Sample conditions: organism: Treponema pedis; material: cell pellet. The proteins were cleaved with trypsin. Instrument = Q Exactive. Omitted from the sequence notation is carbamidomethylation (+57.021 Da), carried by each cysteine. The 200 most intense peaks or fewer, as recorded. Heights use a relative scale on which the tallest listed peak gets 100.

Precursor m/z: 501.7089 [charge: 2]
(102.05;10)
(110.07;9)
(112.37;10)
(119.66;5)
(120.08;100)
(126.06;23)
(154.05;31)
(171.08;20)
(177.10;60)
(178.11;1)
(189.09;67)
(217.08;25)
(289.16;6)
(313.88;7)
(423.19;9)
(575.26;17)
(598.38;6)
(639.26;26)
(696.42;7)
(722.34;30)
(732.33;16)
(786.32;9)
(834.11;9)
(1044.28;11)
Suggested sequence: SEFSEM(+15.99)EK [strong]
Mods: oxidation on M6
Molecular formula: C41H63N9O18S
Monoisotopic mass: 1001.4012 Da
Error: +2.1 ppm
Explained intensity: 57%
From protein: M18 family aminopeptidase (TPE_1815, S6A8R5)
Observed mass: 1001.403 Da
Labelled peaks: 423.19 y(3), 639.26 y(5), 786.32 y(6), 217.08 b(2), 575.26 y(5)-64, 722.34 y(6)-64, 189.09 a(2), 102.05 imm. E, 120.08 imm. F